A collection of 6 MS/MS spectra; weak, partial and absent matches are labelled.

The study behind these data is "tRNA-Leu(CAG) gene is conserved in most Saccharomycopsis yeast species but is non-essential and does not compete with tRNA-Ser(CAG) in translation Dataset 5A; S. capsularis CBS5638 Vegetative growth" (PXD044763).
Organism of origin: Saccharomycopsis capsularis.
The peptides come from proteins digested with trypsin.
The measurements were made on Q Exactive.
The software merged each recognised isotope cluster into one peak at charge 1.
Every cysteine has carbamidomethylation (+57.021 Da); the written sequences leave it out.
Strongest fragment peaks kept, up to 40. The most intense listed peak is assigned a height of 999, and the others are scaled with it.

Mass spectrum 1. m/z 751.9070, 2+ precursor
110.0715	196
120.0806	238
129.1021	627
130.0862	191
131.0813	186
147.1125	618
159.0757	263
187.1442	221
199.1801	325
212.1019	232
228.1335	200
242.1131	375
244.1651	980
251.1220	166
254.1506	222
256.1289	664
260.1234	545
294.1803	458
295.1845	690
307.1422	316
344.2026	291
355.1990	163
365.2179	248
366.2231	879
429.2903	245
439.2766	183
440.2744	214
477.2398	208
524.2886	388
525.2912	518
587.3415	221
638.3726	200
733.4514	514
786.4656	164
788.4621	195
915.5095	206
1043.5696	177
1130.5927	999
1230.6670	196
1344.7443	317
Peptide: SATLSQEIRPICK
Est. probability: 90%
Other possibilities: none found
Calculated monoisotopic mass: 1501.7923 Da; Precursor error: +4.8 ppm; Bonds covered: 8 of 12; Cleavage: one end was not made by the enzyme
Peak assignments: y1-H2O (129.10) | y1-NH3 (130.09) | a2 (131.08) | y1 (147.11) | b2 (159.08) | b3-H2O (242.11) | b3 (260.12) | y2 (307.14) | b4-H2O (355.20) | y6 (786.47) | y7 (915.51) | y8 (1043.57) | y9 (1130.59) | y11 (1344.74)

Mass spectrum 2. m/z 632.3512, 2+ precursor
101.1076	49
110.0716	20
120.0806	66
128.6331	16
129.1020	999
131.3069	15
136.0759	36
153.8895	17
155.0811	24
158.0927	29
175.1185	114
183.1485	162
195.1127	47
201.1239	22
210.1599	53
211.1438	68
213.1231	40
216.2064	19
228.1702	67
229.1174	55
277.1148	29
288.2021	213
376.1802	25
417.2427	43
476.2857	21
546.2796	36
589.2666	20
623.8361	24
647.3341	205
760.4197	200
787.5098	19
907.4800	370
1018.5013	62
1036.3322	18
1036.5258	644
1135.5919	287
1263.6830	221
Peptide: KVEFSIE(+14.02)LER
Est. probability: 65%
Other possibilities: none found
Peak assignments: a1 (101.11) | imm. F (120.08) | y1-NH3 (158.09) | y1 (175.12) | SI internal (201.12) | b2-H2O (210.16) | b2-NH3 (211.14) | b2 (228.17) | VE internal (229.12) | EF internal (277.11) | y3 (417.24) | prec-NH3++ (623.84) | y6 (760.42) | y7 (907.48) | y8-H2O (1018.50) | y8 (1036.53) | y9 (1135.59) | prec (1263.68)

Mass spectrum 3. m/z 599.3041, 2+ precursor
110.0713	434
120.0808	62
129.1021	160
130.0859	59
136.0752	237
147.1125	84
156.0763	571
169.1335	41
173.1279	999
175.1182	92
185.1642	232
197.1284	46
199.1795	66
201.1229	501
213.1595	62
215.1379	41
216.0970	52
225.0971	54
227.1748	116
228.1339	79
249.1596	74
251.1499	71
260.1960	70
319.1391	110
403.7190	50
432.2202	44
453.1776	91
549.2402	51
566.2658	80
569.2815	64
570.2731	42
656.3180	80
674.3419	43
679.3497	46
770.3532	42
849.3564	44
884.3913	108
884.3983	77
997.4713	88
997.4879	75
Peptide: SLLNNSHLYH
Est. probability: 99%
Other possibilities: none found
Calculated monoisotopic mass: 1196.5938 Da; Precursor error: -0.1 ppm; Bonds covered: 8 of 9; Cleavage: one end was not made by the enzyme
Peak assignments: imm. H (110.07) | imm. Y (136.08) | y1 (156.08) | a2 (173.13) | LL-CO internal (199.18) | b2 (201.12) | SH internal (225.10) | LL internal (227.17) | LN internal (228.13) | HL internal (251.15) | y2 (319.14) | y3 (432.22) | y4 (569.28) | y5 (656.32) | y6 (770.35) | y7 (884.40) | y8 (997.49)

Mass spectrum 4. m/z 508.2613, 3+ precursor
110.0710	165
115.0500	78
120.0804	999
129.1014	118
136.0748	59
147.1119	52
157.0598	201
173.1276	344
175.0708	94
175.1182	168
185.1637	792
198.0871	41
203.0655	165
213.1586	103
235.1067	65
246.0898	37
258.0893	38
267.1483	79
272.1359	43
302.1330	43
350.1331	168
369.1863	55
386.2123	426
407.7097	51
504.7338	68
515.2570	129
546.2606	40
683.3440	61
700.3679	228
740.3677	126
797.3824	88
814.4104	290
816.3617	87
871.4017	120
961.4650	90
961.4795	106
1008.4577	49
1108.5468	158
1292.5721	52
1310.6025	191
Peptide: RTQKGELEEFER isolated at M+1
Est. probability: 80%
Other possibilities: none found
Peak assignments: imm. F (120.08) | y1 (175.12) | b3-NH3 (369.19) | b3 (386.21) | y8++ (504.73) | b6 (700.37) | y8 (1008.46)

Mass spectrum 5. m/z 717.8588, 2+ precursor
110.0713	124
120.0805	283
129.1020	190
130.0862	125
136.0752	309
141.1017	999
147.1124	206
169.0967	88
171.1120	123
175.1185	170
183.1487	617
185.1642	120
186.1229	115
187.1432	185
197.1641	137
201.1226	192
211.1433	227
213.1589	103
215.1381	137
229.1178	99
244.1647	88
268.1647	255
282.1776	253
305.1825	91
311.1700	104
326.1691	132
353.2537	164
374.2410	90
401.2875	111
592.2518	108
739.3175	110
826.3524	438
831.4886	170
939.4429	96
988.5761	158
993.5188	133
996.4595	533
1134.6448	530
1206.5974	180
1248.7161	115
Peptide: LDPLGISFGDDASK
Est. probability: 99%
Other possibilities: none found
Calculated monoisotopic mass: 1433.7038 Da; Precursor error: -0.5 ppm; Bonds covered: 9 of 13
Peak assignments: imm. F (120.08) | y1-H2O (129.10) | y1-NH3 (130.09) | y1 (147.11) | a2 (201.12) | b2 (229.12) | PLG internal (268.16) | y3 (305.18) | b3 (326.17) | y6 (592.25) | y7 (739.32) | y8 (826.35) | y9 (939.44) | y10 (996.46) | y12 (1206.60)

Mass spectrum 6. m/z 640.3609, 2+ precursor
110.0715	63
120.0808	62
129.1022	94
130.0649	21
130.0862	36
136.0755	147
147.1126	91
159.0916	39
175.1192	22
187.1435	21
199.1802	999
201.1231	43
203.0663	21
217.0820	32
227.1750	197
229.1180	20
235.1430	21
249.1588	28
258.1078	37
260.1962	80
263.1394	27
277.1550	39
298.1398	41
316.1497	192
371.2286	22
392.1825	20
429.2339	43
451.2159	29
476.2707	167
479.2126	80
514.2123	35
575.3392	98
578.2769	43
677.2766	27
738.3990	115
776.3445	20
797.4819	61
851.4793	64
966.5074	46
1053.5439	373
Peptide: LISDLYVSELK
Est. probability: 99%
Other possibilities: none found
Calculated monoisotopic mass: 1278.7071 Da; Precursor error: +0.1 ppm; Bonds covered: 8 of 10; Cleavage: one end was not made by the enzyme
Peak assignments: y1-H2O (129.10) | y1-NH3 (130.09) | imm. Y (136.08) | y1 (147.11) | a2 (199.18) | IS internal (201.12) | SD internal (203.07) | SE internal (217.08) | b2 (227.18) | DL internal (229.12) | YV-CO internal (235.14) | LY-CO internal (249.16) | y2 (260.20) | YV internal (263.14) | LY internal (277.16) | ISD-H2O internal (298.14) | ISD internal (316.15) | y3-H2O (371.23) | DLY internal (392.18) | b4 (429.23) | y4 (476.27) | SDLY internal (479.21) | y5 (575.34) | y6 (738.40) | y7 (851.48) | y8 (966.51) | y9 (1053.54)